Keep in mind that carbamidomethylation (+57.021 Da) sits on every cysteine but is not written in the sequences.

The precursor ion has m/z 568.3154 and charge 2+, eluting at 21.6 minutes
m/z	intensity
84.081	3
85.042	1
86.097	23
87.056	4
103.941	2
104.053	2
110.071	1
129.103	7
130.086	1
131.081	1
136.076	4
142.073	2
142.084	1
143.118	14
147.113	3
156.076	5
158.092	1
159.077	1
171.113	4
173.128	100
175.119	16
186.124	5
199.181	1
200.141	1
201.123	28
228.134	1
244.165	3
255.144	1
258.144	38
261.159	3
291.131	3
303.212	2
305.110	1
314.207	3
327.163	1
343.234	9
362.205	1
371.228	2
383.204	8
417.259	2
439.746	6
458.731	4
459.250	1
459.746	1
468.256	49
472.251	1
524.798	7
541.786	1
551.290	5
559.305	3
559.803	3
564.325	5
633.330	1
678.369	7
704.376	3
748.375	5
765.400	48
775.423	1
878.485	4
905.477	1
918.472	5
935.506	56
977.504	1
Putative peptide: SIGISNFNKR, 50%; SIGLSNFNKR, 50%
These differ only by I and L, which have the same mass.
Precursor neutral mass: 1134.616 Da
Ions assigned (best match): y1 175.119, y2 303.212, y3 417.259, y4 564.325, y5 678.369, y6 765.400, y6(2+) 383.204, y7 878.485, y7(2+) 439.746, y8 935.506, y8(2+) 468.256, y9(2+) 524.798, b2 201.123, b3 258.144, b4 371.228, y1-NH3 158.092, y6-NH3 748.375, y8-NH3 918.472, y8-H2O(2+) 459.250, y8-NH3(2+) 459.746, b9-H2O(2+) 472.251, a2 173.128, a4 343.234, prec-H2O(2+) 559.305, prec-NH3(2+) 559.803, internal IG-CO 143.118, internal IG 171.113, imm. K-NH3 84.081, imm. L/I 86.097, imm. N 87.056

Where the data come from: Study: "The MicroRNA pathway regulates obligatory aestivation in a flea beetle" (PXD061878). The sample was prepared from Psylliodes chrysocephalus. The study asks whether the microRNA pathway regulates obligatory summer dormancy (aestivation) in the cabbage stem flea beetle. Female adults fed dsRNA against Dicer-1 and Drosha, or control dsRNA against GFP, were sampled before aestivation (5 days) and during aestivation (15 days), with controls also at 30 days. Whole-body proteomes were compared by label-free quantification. Sample details: material: whole body, adult females (pool of 4). Digest: trypsin. Peptides were fragmented with HCD and the spectra were recorded on Q Exactive.